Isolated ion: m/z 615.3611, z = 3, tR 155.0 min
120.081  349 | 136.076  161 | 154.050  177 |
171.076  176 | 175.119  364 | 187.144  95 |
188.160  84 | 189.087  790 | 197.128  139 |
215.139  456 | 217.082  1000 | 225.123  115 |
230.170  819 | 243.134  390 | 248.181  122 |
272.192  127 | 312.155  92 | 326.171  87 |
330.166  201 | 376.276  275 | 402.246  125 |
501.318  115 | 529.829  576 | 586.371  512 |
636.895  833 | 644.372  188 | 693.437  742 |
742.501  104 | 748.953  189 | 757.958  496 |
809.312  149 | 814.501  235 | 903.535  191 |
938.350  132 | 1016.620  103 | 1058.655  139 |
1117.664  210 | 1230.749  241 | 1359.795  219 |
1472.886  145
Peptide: SELELTLGK[TMT6plex]LEQVR
Chance of being right: 99%
Runners-up: nothing close
Modified residues: a TMT 6/10/11-plex tag on K9
Chemical formula: C78[13C]4H143N20[15N]O26
Theoretical neutral mass: 1843.0618 Da
Error: -0.2 ppm
Matched intensity: 74%
Bond coverage: 10 of 13
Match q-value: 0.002
Source protein: Plectin (PLEC, Q15149)
Position in protein: 1202-1215
Order taken from the database: S1-E2, L10-E11, Q12-V13
Peaks accounted for:
y1 175.119
internal LT-CO 187.144
a2 189.087
internal LT-H2O 197.128
internal LT 215.139
b2 217.082
internal EL-H2O 225.123
whole tag 230.170
internal EL 243.134
b3-H2O 312.155
b3 330.166
y3 402.246
y6++ 501.318
y7++ 529.829
y8++ 586.371
y9++ 636.895
y5 644.372
y10++ 693.437
y11-H2O++ 748.953
y11++ 757.958
y12++ 814.501
y7 1058.655

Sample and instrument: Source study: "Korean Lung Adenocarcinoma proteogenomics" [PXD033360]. This one is from Homo sapiens. Experimental condition: material: lung tissue; clinical group: never-smoker lung adenocarcinoma without EGFR or ALK alteration; extract: tryptic peptides, high-pH reversed-phase fraction, global proteome; fraction: 9. Enzymatic digestion was performed using trypsin. Mass spectrometer: Q Exactive. Fragmentation method: HCD.